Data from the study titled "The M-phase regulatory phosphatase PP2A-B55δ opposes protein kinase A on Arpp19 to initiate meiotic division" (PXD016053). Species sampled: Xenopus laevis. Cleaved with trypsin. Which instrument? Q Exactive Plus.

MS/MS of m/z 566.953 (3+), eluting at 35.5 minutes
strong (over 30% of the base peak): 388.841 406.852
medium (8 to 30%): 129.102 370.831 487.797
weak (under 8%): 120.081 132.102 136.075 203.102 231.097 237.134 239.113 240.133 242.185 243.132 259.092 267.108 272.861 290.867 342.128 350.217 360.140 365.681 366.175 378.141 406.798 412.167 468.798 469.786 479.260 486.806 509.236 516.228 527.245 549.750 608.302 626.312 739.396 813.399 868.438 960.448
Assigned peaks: 132.102 y1, 242.185 b2, 243.132 y2-H2O, 365.681 b6²⁺, 509.236 y4-H2O, 527.245 y4, 608.302 y5-H2O, 626.312 y5, 739.396 y6, 813.399 b7-H2O, 868.438 y7, 960.448 b8
Plausible peptides:
#1 LKTEEETELVHEEL, 90%
Formula: C73H119N17O29
Calculated monoisotopic mass: 1697.8360 Da
Bond coverage: 7 of 13
Observed mass: 1697.837 Da
Residues whose order the peaks leave open: L1-K2, T3-E6, H11-E13